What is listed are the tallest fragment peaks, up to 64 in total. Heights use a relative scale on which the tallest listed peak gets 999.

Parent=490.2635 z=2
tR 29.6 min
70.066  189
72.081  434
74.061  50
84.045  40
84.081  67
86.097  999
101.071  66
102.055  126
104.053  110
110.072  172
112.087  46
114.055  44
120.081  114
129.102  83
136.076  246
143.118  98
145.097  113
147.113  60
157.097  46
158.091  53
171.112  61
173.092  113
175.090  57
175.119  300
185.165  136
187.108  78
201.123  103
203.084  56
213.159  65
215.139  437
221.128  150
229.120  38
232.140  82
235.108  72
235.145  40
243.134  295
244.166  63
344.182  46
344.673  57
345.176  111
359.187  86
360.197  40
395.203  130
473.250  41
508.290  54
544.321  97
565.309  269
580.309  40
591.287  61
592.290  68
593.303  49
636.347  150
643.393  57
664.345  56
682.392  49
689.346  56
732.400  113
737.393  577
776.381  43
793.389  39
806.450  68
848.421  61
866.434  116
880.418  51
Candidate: LETAGIGYR - almost certain, 99%
Calculated mass: 978.5134 Da; Precursor error: -1.0 ppm; Backbone bonds with an ion: 7 of 8; Organism: Paracoccus denitrificans; Observed mass: 978.512 Da; Order not shown by the fragments: G7-Y8
Fragment annotation: 74.061 = T immonium; 84.045 = E-H2O immonium; 86.097 = L/I immonium; 102.055 = E immonium; 112.087 = R-NH3 immonium; 136.076 = Y immonium; 143.118 = int(GI-CO); 145.097 = int(TA-CO); 158.091 = y1-NH3; 171.112 = int(GI); 173.092 = int(TA); 175.119 = y1; 215.139 = a2; 243.134 = b2; 344.182 = b3; 360.197 = y7-H2O²⁺; 395.203 = y3; 508.290 = y4; 565.309 = y5; 636.347 = y6; 737.393 = y7; 848.421 = y8-H2O; 866.434 = y8

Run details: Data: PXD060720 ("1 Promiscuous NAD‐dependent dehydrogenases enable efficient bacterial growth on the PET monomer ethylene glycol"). The analysed material came from Paracoccus denitrificans SD1. Digestion: trypsin. Data were collected with HCD fragmentation on Orbitrap Exploris 480.